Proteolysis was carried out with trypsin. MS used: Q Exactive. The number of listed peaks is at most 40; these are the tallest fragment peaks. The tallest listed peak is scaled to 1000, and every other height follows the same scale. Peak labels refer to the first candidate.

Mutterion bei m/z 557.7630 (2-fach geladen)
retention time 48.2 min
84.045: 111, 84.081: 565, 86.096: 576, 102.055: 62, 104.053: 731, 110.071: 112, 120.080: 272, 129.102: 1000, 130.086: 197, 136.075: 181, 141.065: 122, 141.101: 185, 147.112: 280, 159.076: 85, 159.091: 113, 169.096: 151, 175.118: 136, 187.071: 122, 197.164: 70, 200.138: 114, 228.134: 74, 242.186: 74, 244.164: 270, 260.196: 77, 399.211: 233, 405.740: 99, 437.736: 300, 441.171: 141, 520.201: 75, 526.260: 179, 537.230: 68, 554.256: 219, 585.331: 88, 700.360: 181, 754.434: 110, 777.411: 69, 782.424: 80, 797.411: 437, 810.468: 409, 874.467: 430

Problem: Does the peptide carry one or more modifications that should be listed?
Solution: No, there is none to report.

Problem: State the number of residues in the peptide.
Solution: 10 amino acid residues.

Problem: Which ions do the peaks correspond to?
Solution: 84.081 imm(K-NH3), 86.096 imm(L/I), 104.053 imm(M), 129.102 y1-H2O, 130.086 y1-NH3, 147.112 y1, 159.076 a2, 187.071 b2, 244.164 y2, 399.211 y7^2+, 441.171 int. PDNN, 554.256 int. PDNNL, 585.331 y5, 700.360 y6, 797.411 y7

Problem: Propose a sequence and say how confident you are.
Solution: ADMPDNNLPK (confidence 0.99)